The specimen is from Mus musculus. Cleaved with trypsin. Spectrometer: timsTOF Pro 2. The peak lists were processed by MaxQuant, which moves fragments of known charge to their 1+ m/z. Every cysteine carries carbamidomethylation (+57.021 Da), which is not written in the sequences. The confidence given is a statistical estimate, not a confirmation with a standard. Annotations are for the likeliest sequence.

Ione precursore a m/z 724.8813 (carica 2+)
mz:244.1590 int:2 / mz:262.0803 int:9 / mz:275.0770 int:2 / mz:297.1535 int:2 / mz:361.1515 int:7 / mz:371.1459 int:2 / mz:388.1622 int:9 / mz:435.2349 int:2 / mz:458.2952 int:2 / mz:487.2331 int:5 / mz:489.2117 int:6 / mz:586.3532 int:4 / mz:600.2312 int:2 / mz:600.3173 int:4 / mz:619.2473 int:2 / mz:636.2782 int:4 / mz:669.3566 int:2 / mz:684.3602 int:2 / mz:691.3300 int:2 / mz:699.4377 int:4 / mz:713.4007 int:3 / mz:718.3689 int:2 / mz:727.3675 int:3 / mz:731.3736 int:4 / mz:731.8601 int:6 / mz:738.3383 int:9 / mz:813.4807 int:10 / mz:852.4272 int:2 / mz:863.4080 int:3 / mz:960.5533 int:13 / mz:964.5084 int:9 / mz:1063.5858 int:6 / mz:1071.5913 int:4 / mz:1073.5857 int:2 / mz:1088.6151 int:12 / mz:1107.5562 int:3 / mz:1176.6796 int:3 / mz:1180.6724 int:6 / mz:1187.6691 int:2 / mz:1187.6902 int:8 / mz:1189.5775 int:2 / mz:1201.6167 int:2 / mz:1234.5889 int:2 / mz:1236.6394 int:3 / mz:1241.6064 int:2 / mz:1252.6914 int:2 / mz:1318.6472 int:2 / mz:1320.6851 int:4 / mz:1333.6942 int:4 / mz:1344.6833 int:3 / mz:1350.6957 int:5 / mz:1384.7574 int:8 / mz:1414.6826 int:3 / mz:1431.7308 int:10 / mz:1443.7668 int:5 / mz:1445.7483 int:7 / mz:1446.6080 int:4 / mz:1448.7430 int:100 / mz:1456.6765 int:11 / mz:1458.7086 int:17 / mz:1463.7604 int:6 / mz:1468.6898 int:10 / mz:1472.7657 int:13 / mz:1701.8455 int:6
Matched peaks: 297.1535 = b3-64, 361.1515 = b3, 458.2952 = y4, 489.2117 = b4, 586.3532 = y5, 619.2473 = b5-17, 636.2782 = b5, 699.4377 = y6, 813.4807 = y7, 863.4080 = b7, 960.5533 = y8, 1088.6151 = y9, 1187.6691 = y10, 1448.7430 = p
Best hit: NM[Oxidation]VQFNLQTLPK [firm, 99%]
Modifications: oxidation on M2
Calculated mass: 1447.7493 Da
Precursor mass error: -0.9 ppm
Bonds covered: 7 of 11
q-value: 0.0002
Organism: Mus musculus
Order not shown by the fragments: N1-M2, T9-K12